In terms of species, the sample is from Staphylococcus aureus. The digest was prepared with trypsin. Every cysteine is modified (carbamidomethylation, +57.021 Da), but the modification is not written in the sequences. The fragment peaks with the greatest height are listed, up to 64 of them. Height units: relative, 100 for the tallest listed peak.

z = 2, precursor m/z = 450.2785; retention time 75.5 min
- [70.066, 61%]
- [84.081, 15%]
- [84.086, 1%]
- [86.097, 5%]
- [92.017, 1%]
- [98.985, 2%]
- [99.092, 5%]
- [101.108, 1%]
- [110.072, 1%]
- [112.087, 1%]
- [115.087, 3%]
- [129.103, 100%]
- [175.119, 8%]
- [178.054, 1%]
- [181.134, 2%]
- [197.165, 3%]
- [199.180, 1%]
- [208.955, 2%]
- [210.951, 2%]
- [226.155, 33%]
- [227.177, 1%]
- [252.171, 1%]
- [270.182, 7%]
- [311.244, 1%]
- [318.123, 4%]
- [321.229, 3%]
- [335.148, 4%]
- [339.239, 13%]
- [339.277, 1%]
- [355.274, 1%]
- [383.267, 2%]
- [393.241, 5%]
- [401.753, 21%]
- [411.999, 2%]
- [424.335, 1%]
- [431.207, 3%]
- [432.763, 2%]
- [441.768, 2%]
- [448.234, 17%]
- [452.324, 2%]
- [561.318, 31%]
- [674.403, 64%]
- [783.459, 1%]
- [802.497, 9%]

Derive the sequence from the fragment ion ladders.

The 2+ precursor at m/z 450.2785 corresponds to a neutral mass of 898.542 Da.

y ions read from the C-terminal end; the starting point is water plus a proton (19.018):
y1 175.119: +156.101 = R
y2 335.148: +160.029 = C(+57.02)
y3 448.234: +113.086 = L/I
y4 561.318: +113.084 = L/I
y5 674.403: +113.085 = L/I
y6 802.497: +128.094 = K
Final y -> MH+: 97.05 = P

b-ion series, N-terminus onward, starting at 1.007 (a proton):
b2 226.155: +225.148 = a mass that would fit K + P
b3 339.239: +113.084 = L/I
b4 452.324: +113.085 = L/I
Remaining mass between the last b ion and MH+ - H2O: 429.22 = an unassigned stretch

The match is PKLILCR (calculated mass 898.542 Da). The mass differences alone cannot distinguish L from I.

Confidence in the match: confident
Fragment ions: 175.119 -> y1, 335.148 -> y2, 448.234 -> y3, 561.318 -> y4, 674.403 -> y5, 802.497 -> y6, 401.753 -> y6^2, 226.155 -> b2, 339.239 -> b3, 452.324 -> b4, 318.123 -> y2-NH3, 431.207 -> y3-NH3, 393.241 -> y6-NH3^2, 321.229 -> b3-H2O, 311.244 -> a3, 441.768 -> p-NH3^2, 199.180 -> int LI-CO, 227.177 -> int LI, 355.274 -> int KLI, 70.066 -> imm(P), 84.081 -> imm(K-NH3), 86.097 -> imm(L/I), 101.108 -> imm(K), 112.087 -> imm(R-NH3)